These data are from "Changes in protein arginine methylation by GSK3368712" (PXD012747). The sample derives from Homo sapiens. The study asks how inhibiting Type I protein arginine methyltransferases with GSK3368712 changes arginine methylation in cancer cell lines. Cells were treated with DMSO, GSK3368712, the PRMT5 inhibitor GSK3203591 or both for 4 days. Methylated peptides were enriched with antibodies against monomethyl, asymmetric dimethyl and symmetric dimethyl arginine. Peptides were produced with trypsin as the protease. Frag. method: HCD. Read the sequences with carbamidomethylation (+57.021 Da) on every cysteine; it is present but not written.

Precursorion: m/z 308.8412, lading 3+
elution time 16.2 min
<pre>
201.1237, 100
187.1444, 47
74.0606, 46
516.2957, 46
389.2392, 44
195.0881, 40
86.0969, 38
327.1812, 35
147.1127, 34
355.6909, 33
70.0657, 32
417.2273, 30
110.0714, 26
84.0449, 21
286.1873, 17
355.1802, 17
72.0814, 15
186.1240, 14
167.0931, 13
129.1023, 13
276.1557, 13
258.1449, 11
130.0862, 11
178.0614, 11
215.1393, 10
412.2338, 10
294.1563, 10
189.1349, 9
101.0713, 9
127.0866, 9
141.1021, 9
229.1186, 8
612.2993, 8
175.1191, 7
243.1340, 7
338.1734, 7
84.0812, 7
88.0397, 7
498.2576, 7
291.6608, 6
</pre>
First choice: TLGHVMPR[+14.0157]
Estimated probability: 99%
Modifications: methylation on R8
Calculated monoisotopic mass: 923.5011 Da
Explained intensity: 55%
Cleavages seen: 7 of 7
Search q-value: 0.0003
Taxon: Homo sapiens
Observed mass: 923.502 Da
Residues whose order the peaks leave open: none
Fragment matches: {"70.0657": "imm(P)", "72.0814": "imm(V)", "74.0606": "a1+", "86.0969": "imm(L/I)", "110.0714": "imm(H)", "167.0931": "int GH-CO", "187.1444": "a2+", "189.1349": "y1+", "195.0881": "int GH", "215.1393": "b2+", "286.1873": "y2+", "294.1563": "int GHV", "327.1812": "y5++", "355.6909": "y6++", "412.2338": "y7++", "417.2273": "y3+", "516.2957": "y4+"}